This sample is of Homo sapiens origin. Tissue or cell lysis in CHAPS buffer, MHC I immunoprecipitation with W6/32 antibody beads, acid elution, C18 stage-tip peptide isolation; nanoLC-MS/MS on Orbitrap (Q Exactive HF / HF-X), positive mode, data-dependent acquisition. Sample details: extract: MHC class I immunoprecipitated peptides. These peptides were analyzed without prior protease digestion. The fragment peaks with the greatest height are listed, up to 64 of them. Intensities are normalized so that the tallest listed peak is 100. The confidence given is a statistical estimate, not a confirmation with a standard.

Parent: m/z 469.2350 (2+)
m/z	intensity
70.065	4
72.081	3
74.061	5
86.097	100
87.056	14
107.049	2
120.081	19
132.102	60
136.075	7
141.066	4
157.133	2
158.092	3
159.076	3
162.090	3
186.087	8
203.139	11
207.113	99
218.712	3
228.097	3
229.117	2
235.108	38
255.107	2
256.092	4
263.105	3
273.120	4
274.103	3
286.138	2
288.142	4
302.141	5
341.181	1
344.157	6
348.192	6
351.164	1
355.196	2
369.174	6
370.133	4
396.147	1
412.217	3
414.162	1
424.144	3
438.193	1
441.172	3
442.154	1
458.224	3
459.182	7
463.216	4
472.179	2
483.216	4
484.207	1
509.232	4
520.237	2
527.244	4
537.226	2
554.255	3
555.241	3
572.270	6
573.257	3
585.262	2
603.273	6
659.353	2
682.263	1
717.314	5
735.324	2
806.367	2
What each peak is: 132.102: y1+, 203.139: y2+, 186.087: b2+, 273.120: b3+, 344.157: b4+, 735.324: b7+, 806.367: b8+, 463.216: y4-H2O+, 255.107: b3-H2O+, 256.092: b3-NH3+, 603.273: b6-NH3+, 717.314: b7-H2O+, 158.092: a2+, 141.066: int SA-H2O, 159.076: int SA, 348.192: int ALY, 86.097: immonium L/I, 136.075: immonium Y
Rank 1: GQSALYDAL
How sure: low, 60%
Competing matches: NASDLFSAL [very low, 10%]; QSNELYAL [very low, 5%]; something else [very low, 25%]
More than one peptide fits the precursor and some of the fragments.
Measured neutral mass: 936.455 Da